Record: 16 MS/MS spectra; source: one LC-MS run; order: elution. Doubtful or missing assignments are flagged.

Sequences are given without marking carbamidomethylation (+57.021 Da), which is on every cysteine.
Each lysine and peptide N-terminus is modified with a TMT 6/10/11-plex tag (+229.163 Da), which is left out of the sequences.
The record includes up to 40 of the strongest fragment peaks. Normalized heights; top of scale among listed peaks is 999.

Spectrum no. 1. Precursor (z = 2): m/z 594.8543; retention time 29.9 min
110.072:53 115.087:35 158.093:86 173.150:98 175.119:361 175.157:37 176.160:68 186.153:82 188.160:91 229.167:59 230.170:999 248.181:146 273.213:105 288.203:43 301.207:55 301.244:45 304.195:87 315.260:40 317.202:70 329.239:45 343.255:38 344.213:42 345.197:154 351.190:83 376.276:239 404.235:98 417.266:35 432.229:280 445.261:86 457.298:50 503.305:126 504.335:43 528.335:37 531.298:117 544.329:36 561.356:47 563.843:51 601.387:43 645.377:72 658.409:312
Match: DSVPGQK (high)
Calculated mass: 1187.6916 Da
Share of listed intensity explained: 55%
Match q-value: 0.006
Residues whose order the peaks leave open: none
Matched peaks:
110.072 53 none
115.087 35 none
158.093 86 none
173.150 98 none
175.119 361 none
175.157 37 none
176.160 68 none
186.153 82 none
188.160 91 none
229.167 59 none
230.170 999 tag ion
248.181 146 none
273.213 105 none
288.203 43 none
301.207 55 none
301.244 45 none
304.195 87 none
315.260 40 none
317.202 70 a1+
329.239 45 none
343.255 38 none
344.213 42 none
345.197 154 b1+
351.190 83 none
376.276 239 y1+
404.235 98 a2+
417.266 35 none
432.229 280 b2+
445.261 86 none
457.298 50 none
503.305 126 a3+
504.335 43 y2+
528.335 37 none
531.298 117 b3+
544.329 36 y3-NH3+
561.356 47 y3+
563.843 51 none
601.387 43 none
645.377 72 none
658.409 312 y4+

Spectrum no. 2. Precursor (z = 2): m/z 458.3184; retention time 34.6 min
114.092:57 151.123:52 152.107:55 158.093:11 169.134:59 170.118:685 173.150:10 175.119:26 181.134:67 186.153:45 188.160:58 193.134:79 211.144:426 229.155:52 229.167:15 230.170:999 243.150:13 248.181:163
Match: unknown

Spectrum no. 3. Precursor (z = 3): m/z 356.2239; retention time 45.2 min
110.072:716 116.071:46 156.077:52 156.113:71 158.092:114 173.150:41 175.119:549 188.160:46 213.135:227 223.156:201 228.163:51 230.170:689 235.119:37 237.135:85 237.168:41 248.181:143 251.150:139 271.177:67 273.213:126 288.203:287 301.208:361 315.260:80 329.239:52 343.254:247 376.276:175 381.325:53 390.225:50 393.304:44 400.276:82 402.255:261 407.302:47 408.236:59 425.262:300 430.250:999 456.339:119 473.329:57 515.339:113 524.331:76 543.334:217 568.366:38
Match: AEIVHIR (high)
Calculated mass: 1065.6498 Da
Share of listed intensity explained: 78%
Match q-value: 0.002
Taxon: Emiliania huxleyi
Residues whose order the peaks leave open: none
Matched peaks:
110.072 716 Imm-H
116.071 46 none
156.077 52 none
156.113 71 none
158.092 114 y1-NH3+
173.150 41 none
175.119 549 y1+
188.160 46 none
213.135 227 y3++
223.156 201 HI-CO internal
228.163 51 none
230.170 689 tag ion
235.119 37 none
237.135 85 VH internal
237.168 41 none
248.181 143 none
251.150 139 HI internal
271.177 67 y2-NH3+
273.213 126 a1+
288.203 287 y2+
301.208 361 b1+
315.260 80 none
329.239 52 none
343.254 247 none
376.276 175 none
381.325 53 none
390.225 50 none
393.304 44 none
400.276 82 none
402.255 261 a2+
407.302 47 none
408.236 59 y3-NH3+
425.262 300 y3+
430.250 999 b2+
456.339 119 none
473.329 57 none
515.339 113 a3+
524.331 76 y4+
543.334 217 b3+
568.366 38 none

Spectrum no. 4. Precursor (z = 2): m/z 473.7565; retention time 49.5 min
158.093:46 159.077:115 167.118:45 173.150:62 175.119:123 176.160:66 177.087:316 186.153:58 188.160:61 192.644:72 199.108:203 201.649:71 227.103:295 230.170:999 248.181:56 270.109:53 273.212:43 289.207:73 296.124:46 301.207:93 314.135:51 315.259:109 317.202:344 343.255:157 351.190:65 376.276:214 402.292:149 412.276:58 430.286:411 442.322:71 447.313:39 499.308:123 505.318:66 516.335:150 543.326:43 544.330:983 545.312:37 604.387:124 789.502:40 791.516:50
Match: no peptide assigned

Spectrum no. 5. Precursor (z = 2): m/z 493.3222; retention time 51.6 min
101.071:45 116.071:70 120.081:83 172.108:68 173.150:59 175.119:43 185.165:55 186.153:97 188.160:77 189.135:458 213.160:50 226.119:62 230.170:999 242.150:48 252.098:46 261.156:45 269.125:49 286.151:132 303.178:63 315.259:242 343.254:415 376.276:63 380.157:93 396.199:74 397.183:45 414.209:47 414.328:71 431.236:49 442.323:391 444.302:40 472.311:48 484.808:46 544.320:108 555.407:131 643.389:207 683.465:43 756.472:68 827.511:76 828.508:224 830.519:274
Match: LVIAGQR (moderate)
Matched peaks:
101.071 45 Imm-Q
116.071 70 none
120.081 83 none
172.108 68 none
173.150 59 none
175.119 43 y1+
185.165 55 none
186.153 97 none
188.160 77 none
189.135 458 none
213.160 50 none
226.119 62 none
230.170 999 tag ion
242.150 48 IAG internal
252.098 46 none
261.156 45 none
269.125 49 none
286.151 132 y2-NH3+
303.178 63 y2+
315.259 242 a1+
343.254 415 b1+
376.276 63 none
380.157 93 none
396.199 74 none
397.183 45 none
414.209 47 y4-NH3+
414.328 71 a2+
431.236 49 y4+
442.323 391 b2+
444.302 40 none
472.311 48 none
484.808 46 p-NH3++
544.320 108 y5+
555.407 131 b3+
643.389 207 y6+
683.465 43 b5+
756.472 68 none
827.511 76 none
828.508 224 none
830.519 274 none

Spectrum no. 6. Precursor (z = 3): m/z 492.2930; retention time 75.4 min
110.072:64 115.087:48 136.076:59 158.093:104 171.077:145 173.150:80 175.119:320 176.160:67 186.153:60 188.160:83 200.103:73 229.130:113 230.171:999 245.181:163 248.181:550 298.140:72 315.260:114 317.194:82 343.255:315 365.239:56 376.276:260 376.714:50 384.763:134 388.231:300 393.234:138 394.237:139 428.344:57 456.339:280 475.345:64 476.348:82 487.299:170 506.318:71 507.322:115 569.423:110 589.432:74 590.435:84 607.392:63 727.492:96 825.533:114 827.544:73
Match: IITM(+15.99)AALQAAAR (moderate)
Matched peaks:
110.072 64 none
115.087 48 none
136.076 59 none
158.093 104 y1-NH3+
171.077 145 none
173.150 80 none
175.119 320 y1+
176.160 67 none
186.153 60 none
188.160 83 none
200.103 73 none
229.130 113 y2-NH3+
230.171 999 tag ion
245.181 163 none
248.181 550 none
298.140 72 none
315.260 114 a1+
317.194 82 y3+
343.255 315 b1+
365.239 56 none
376.276 260 none
376.714 50 none
384.763 134 none
388.231 300 y4+
393.234 138 none
394.237 139 none
428.344 57 a2+
456.339 280 b2+
475.345 64 none
476.348 82 none
487.299 170 none
506.318 71 none
507.322 115 none
569.423 110 none
589.432 74 none
590.435 84 none
607.392 63 none
727.492 96 none
825.533 114 none
827.544 73 none

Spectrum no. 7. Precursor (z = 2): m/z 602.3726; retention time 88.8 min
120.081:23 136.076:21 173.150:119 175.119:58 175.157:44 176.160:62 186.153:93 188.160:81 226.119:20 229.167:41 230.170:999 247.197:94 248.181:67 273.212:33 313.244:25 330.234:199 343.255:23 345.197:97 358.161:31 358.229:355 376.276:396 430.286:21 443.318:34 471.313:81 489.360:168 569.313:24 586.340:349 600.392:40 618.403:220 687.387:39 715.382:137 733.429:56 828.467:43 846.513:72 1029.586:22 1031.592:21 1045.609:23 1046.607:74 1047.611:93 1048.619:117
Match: not identified

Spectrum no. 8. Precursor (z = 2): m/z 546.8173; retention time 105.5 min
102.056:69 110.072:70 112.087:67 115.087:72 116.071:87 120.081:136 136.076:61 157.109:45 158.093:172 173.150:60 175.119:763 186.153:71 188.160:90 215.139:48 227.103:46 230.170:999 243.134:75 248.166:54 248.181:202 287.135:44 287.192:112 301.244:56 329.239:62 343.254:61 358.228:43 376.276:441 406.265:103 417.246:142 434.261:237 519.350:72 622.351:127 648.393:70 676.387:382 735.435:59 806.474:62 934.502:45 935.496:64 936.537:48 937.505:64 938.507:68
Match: no confident match

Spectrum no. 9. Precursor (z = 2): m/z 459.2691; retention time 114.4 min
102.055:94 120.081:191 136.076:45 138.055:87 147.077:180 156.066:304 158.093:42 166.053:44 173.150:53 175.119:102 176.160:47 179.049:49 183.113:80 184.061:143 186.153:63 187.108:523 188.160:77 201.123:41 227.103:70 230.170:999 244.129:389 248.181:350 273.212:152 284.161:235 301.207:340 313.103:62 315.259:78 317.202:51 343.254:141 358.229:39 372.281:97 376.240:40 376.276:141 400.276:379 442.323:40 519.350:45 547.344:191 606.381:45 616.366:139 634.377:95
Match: AVFSPPA (low)
Matched peaks:
102.055 94 none
120.081 191 Imm-F
136.076 45 none
138.055 87 none
147.077 180 none
156.066 304 none
158.093 42 none
166.053 44 none
173.150 53 none
175.119 102 none
176.160 47 none
179.049 49 none
183.113 80 none
184.061 143 none
186.153 63 none
187.108 523 y2+
188.160 77 none
201.123 41 none
227.103 70 none
230.170 999 tag ion
244.129 389 none
248.181 350 none
273.212 152 a1+
284.161 235 y3+
301.207 340 b1+
313.103 62 none
315.259 78 none
317.202 51 none
343.254 141 none
358.229 39 none
372.281 97 a2+
376.240 40 none
376.276 141 none
400.276 379 b2+
442.323 40 none
519.350 45 a3+
547.344 191 b3+
606.381 45 a4+
616.366 139 b4-H2O+
634.377 95 b4+

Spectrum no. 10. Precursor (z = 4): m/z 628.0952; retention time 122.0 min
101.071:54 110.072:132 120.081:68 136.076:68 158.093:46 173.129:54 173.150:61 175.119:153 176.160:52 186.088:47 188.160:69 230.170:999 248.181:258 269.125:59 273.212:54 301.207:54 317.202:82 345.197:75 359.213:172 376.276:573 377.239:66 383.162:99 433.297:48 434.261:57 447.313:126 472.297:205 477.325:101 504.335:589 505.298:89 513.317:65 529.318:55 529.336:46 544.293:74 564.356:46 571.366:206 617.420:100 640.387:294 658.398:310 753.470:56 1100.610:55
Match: no peptide assigned

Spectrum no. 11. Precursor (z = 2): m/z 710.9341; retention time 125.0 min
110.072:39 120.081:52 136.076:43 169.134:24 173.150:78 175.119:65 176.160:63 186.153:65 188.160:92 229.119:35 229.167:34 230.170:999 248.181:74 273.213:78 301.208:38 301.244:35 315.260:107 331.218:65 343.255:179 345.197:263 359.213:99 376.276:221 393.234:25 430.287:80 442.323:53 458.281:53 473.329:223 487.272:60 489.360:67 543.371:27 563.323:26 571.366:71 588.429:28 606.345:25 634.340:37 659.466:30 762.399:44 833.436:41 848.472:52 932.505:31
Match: EQFQAVLK (high)
Calculated mass: 1419.8491 Da
Share of listed intensity explained: 48%
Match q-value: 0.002
Taxon: Emiliania huxleyi
Residues whose order the peaks leave open: none
Matched peaks:
110.072 39 none
120.081 52 Imm-F
136.076 43 none
169.134 24 none
173.150 78 none
175.119 65 none
176.160 63 none
186.153 65 none
188.160 92 none
229.119 35 none
229.167 34 none
230.170 999 tag ion
248.181 74 none
273.213 78 none
301.208 38 none
301.244 35 none
315.260 107 none
331.218 65 a1+
343.255 179 none
345.197 263 none
359.213 99 b1+
376.276 221 y1+
393.234 25 none
430.287 80 none
442.323 53 none
458.281 53 none
473.329 223 none
487.272 60 b2+
489.360 67 y2+
543.371 27 none
563.323 26 none
571.366 71 none
588.429 28 y3+
606.345 25 a3+
634.340 37 b3+
659.466 30 y4+
762.399 44 b4+
833.436 41 b5+
848.472 52 none
932.505 31 b6+

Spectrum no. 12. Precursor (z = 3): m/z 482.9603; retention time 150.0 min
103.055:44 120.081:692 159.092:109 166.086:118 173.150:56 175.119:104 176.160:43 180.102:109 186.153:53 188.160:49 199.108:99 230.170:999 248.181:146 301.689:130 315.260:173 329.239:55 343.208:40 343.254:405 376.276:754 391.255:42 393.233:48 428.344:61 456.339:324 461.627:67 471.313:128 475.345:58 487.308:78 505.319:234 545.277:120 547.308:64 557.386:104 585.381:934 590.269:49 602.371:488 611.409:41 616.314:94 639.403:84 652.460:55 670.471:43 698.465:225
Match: LIELM(+15.99)PEK (very high)
Calculated mass: 1445.8569 Da
Share of listed intensity explained: 67%
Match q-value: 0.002
Taxon: Emiliania huxleyi
Residues whose order the peaks leave open: none
Matched peaks:
103.055 44 none
120.081 692 none
159.092 109 none
166.086 118 none
173.150 56 none
175.119 104 none
176.160 43 none
180.102 109 none
186.153 53 none
188.160 49 none
199.108 99 none
230.170 999 tag ion
248.181 146 none
301.689 130 y3++
315.260 173 a1+
329.239 55 none
343.208 40 none
343.254 405 b1+
376.276 754 y1+
391.255 42 none
393.233 48 none
428.344 61 a2+
456.339 324 b2+
461.627 67 p-CH4SO+++
471.313 128 none
475.345 58 none
487.308 78 y2-H2O+
505.319 234 y2+
545.277 120 none
547.308 64 none
557.386 104 a3+
585.381 934 b3+
590.269 49 none
602.371 488 y3+
611.409 41 none
616.314 94 none
639.403 84 none
652.460 55 none
670.471 43 a4+
698.465 225 b4+

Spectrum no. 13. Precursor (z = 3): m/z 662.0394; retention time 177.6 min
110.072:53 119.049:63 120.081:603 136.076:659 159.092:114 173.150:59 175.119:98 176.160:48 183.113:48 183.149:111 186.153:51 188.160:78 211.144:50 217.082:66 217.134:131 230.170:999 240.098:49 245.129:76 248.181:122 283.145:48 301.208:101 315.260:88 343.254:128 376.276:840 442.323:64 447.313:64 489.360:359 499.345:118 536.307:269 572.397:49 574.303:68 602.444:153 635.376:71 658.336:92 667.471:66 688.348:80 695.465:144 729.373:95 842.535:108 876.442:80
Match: LVGPVFYSEQVCK (high)
Calculated mass: 1983.0905 Da
Share of listed intensity explained: 64%
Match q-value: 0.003
Residues whose order the peaks leave open: P4-V5, Y7-Q10
Matched peaks:
110.072 53 none
119.049 63 none
120.081 603 Imm-F
136.076 659 Imm-Y
159.092 114 none
173.150 59 none
175.119 98 none
176.160 48 none
183.113 48 none
183.149 111 none
186.153 51 none
188.160 78 none
211.144 50 none
217.082 66 SE internal
217.134 131 none
230.170 999 tag ion
240.098 49 none
245.129 76 none
248.181 122 none
283.145 48 none
301.208 101 none
315.260 88 a1+
343.254 128 b1+
376.276 840 y1+
442.323 64 b2+
447.313 64 none
489.360 359 none
499.345 118 b3+
536.307 269 y2+
572.397 49 none
574.303 68 none
602.444 153 none
635.376 71 y3+
658.336 92 none
667.471 66 a5+
688.348 80 none
695.465 144 b5+
729.373 95 none
842.535 108 b6+
876.442 80 none

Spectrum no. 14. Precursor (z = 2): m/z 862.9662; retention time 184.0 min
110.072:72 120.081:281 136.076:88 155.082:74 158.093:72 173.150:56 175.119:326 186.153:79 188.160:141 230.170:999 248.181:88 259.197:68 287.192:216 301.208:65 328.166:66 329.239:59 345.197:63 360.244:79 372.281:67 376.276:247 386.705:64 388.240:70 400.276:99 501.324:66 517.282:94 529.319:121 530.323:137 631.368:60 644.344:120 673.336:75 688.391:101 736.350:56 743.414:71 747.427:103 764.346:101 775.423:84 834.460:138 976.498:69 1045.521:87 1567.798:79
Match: no confident match

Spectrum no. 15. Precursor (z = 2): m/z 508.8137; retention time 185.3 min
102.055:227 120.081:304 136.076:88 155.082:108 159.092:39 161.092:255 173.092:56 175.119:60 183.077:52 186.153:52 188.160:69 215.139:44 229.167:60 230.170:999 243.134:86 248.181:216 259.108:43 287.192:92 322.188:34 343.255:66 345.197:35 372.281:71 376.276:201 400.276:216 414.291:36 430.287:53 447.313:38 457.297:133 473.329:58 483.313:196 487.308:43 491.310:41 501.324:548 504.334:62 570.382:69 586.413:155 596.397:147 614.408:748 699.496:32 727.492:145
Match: no reliable match

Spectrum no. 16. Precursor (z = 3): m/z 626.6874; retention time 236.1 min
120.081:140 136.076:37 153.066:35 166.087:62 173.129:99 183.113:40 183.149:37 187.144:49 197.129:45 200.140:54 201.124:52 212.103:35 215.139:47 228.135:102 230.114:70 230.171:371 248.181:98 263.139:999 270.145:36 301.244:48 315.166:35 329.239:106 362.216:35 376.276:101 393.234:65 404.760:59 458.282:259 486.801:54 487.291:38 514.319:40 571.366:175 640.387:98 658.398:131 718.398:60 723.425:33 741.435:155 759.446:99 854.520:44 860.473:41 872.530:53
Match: unassigned

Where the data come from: The sample analysed here came from Emiliania huxleyi. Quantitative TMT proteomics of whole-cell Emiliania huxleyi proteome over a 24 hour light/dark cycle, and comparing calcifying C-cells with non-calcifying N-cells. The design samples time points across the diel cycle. Digest: trypsin. For these measurements the instrument was Q Exactive HF and fragmentation was done by HCD.